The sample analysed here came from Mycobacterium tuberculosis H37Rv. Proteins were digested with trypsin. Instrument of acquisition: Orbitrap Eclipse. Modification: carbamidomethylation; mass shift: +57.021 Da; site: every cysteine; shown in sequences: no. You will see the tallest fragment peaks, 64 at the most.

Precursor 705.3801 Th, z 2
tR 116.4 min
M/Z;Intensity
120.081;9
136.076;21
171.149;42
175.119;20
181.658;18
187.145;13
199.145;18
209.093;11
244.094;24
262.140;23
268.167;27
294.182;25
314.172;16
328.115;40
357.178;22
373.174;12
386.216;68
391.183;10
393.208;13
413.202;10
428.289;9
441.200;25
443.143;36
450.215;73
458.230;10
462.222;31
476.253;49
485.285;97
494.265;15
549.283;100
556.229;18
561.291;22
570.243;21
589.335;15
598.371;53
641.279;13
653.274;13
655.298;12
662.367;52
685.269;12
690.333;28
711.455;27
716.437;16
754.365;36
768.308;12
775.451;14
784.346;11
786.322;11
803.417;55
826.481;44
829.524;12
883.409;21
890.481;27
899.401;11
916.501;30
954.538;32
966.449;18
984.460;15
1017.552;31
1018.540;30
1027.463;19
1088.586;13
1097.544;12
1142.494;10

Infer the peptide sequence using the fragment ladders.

The 2+ precursor ion, m/z 705.3801, has neutral mass 1408.746 Da.

y ions: C-terminus first, starting mass water plus a proton (19.018):
y2 262.140: +243.122 = a gap that fits D + K, or R + S (order open)
y3 391.183: +129.043 = E
y4 462.222: +71.039 = A
y5 561.291: +99.069 = V
y6 690.333: +129.042 = E
y7 803.417: +113.084 = L/I
y8 916.501: +113.084 = L/I
y9 1017.552: +101.051 = T
y10 1088.586: +71.034 = A
Going from the last y ion to the whole peptide (MH+): 321.17 = residues left unassigned

We read the b series from the N-terminus, starting from a proton (1.007):
b2 209.093: +208.086 = a gap that fits A + H (order open)
b 494.265: +285.172 = residues left unassigned

Joining the ladders at b 209.093 and y 1088.586: 113.08 = L/I

Combined: [gap 208.086]LATLLEVAE[gap 243.122]. These steps give only the mass of each gap. Leu and Ile weigh the same, so both are written L.

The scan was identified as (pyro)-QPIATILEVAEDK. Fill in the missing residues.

208.086 Da is (pyro)-QP, whose residues add up to 208.085.
243.122 Da is DK, whose residues add up to 243.122.
Total: 1408.745 Da calculated, 1408.746 Da from the precursor.

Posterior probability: 0.99
Explained peaks: 262.140 [y2 +DK]; 391.183 [y3 +E]; 462.222 [y4 +A]; 561.291 [y5 +V]; 690.333 [y6 +E]; 803.417 [y7 +L]; 916.501 [y8 +I]; 1017.552 [y9 +T]; 1088.586 [y10 +A]; 209.093 [b2 +(pyro)-QP]; 494.265 [b5 +IAT]; 373.174 [y3-H2O]; 476.253 [b5-H2O]; 589.335 [b6-H2O]; 294.182 [a3]
Likely also present: VVDPDDIETLQDLIVGAM(ox)R (3+, m/z 705.69): 175.119 [y1]; 199.145 [b2]; 314.172 [b3]; 450.215 [y4]; 549.283 [y5]; 641.279 [b6]; 662.367 [y6]; 754.365 [b7]; 775.451 [y7]; 883.409 [b8]; 890.481 [y8]; 984.460 [b9]; 1018.540 [y9]; 1097.544 [b10]